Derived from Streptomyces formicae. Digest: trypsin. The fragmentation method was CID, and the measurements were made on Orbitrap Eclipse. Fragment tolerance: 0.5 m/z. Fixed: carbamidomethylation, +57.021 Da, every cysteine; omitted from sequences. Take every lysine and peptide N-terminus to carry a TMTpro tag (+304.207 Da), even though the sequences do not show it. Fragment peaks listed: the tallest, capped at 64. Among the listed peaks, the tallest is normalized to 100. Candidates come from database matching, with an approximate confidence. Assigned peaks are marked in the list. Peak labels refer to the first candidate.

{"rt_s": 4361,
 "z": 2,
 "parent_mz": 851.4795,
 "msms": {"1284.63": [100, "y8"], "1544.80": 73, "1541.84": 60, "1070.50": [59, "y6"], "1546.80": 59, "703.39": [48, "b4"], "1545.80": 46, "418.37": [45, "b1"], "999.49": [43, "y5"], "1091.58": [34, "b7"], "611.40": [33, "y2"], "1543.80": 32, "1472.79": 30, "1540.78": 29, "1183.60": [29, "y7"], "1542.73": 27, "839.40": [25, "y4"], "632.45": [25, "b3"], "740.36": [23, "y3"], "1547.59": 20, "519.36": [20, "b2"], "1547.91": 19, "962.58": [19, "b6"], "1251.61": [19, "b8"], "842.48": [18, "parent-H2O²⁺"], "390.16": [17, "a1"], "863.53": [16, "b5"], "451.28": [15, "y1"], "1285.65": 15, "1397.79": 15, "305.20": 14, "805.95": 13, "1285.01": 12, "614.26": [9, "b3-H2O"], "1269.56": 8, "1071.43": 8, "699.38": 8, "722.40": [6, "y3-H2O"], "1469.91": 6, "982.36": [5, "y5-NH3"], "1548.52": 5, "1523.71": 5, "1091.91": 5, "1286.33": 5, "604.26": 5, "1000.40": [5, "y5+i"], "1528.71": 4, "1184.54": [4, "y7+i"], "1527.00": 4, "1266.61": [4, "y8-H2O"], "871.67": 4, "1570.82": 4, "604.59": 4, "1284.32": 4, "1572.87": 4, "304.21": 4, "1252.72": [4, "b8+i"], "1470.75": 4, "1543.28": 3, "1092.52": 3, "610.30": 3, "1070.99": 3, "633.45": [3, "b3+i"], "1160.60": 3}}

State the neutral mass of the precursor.
M = (m/z − 1.00728) × 2 = 1700.944 Da.

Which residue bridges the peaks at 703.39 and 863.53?
The difference is 160.14, which corresponds to cysteine (C) with carbamidomethylation, residue mass 160.03.

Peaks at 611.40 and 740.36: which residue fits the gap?
The step is 128.96; glutamate (E) has residue mass 129.04 and matches it.

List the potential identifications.
ITLACVECK
Reliability: confident

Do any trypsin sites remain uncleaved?
No.